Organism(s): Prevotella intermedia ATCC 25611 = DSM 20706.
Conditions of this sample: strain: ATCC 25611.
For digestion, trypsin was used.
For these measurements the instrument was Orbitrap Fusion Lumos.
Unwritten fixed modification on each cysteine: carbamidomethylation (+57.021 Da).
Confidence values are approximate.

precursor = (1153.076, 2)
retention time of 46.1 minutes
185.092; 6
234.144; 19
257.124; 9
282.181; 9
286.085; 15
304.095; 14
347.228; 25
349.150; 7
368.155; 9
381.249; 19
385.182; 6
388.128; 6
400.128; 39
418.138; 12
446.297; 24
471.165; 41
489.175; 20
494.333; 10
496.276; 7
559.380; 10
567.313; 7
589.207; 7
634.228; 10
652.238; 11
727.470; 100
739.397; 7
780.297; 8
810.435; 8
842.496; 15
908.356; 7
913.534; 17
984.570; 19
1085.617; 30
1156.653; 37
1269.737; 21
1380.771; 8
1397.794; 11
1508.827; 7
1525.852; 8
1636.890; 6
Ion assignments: 727.470 y(7) | 471.165 b(4)-18 | 400.128 b(3)-18 | 1156.653 y(12) | 1085.617 y(11) | 347.228 y(3) | 446.297 y(4) | 1269.737 y(13) | 489.175 b(4) | 984.570 y(10) | 381.249 internal-PALV | 234.144 y(2) | 913.534 y(9) | 286.085 b(2)-18 | 842.496 y(8) | 304.095 b(2) | 418.138 b(3) | 1397.794 y(14) | 652.238 b(5) | 634.228 b(5)-18 | 559.380 y(5) | 494.333 internal-PALVI | 282.181 internal-PAL | 257.124 internal-QQ | 780.297 b(6) | 1525.852 y(15) | 1380.771 y(14)-17 | 1508.827 y(15)-17 | 349.150 internal-NAY | 908.356 b(7) | 1636.890 y(16)-17 | 385.182 internal-QQQ
Best match: [Carbamyl]-EMNAYQQQLATAADPALVISK (likely)
Measured neutral mass: 2304.137 Da